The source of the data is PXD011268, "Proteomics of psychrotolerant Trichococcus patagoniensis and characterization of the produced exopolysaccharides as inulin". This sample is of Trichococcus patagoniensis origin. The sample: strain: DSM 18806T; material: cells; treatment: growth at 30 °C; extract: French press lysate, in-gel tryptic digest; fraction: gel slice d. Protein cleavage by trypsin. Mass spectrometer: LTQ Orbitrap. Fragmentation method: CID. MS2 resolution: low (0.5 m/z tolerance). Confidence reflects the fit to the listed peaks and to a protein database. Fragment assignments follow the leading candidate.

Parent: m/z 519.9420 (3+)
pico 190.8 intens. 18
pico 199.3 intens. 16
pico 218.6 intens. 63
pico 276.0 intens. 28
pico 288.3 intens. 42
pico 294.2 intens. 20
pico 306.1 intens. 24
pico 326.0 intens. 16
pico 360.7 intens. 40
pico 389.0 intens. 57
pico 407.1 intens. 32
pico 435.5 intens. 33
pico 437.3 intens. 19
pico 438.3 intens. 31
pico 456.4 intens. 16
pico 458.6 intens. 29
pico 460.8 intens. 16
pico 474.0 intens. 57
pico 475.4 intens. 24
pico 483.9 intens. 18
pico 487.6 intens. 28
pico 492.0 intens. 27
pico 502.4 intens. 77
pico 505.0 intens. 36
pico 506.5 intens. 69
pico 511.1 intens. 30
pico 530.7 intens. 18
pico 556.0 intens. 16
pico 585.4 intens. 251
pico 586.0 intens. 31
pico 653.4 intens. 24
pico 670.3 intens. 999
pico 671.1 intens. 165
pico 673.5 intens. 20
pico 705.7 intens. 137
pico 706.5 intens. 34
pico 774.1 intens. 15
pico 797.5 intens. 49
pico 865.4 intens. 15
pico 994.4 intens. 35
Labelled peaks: y9(2+) (475.4) | y11(2+) (585.4) | y13(2+) (670.3) | y14(2+) (705.7) | b3 (276.0) | b4 (389.0) | b9 (865.4)
Sequence: FAGIGYGQAFVGDKK
Confidence: 0.99
Modifications: none
Molecular formula: C73H108N18O20
Calculated monoisotopic mass: 1556.7987 Da
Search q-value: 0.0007
Protein match: 3-hydroxyacyl-[acyl-carrier-protein] dehydratase FabZ (fabZ, A0A2T5IKF2)
Position in protein: 117-131
Protein's organism: Trichococcus patagoniensis
Order not shown by the fragments: G5-Y6, G7-A9, F10-K15